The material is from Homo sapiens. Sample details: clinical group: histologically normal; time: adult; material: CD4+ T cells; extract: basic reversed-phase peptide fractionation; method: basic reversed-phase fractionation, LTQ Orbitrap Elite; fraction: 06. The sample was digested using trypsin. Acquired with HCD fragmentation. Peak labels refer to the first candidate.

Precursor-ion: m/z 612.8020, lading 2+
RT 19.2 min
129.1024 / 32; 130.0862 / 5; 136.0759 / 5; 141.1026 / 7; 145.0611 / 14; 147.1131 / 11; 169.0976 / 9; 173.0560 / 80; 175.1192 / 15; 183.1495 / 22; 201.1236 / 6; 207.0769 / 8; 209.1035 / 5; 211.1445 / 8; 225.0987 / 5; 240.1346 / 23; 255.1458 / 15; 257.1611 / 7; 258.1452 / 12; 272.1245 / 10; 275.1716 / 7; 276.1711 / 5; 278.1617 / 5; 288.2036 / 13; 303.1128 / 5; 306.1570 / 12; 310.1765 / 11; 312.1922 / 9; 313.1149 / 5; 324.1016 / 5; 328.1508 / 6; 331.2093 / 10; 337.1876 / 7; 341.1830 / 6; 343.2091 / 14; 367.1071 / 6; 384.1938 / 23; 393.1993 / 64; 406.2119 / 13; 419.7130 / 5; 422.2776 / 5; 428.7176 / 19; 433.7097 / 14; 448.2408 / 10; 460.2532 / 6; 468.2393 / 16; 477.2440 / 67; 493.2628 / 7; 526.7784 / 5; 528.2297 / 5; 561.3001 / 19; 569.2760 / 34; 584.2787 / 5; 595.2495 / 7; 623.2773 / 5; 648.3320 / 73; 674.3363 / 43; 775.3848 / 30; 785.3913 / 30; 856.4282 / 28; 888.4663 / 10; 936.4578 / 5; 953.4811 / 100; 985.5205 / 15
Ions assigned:
mz,ion
175.1192,y1 +R
331.2093,y3 +VG
460.2532,y4 +E
561.3001,y5 +T
648.3320,y6 +S
785.3913,y7 +H
393.1993,y7 2+
856.4282,y8 +A
428.7176,y8 2+
953.4811,y9 +P
477.2440,y9 2+
526.7784,y10 2+ +V
173.0560,b1 +[+43.0058]-E
272.1245,b2 +V
384.1938,y7-H2O 2+
419.7130,y8-H2O 2+
936.4578,y9-NH3
468.2393,y9-H2O 2+
145.0611,a1
341.1830,a3
141.1026,int(PA-CO)
169.0976,int(PA)
209.1035,int(AH)
225.0987,int(HS)
306.1570,int(PAH)
623.2773,int(PAHSTE)
Peptide: [+43.0058]-EVPAHSTEVGR - confident, 99%
Formula: C50H81N17O19
Theoretical neutral mass: 1223.5895 Da
Bond coverage: 9 of 10
Source protein: Leucine-rich repeat flightless-interacting protein 1 (LRRFIP1, Q32MZ4)
Residues: 486-496
Precursor neutral mass: 1223.589 Da
Residues whose order the peaks leave open: V9-G10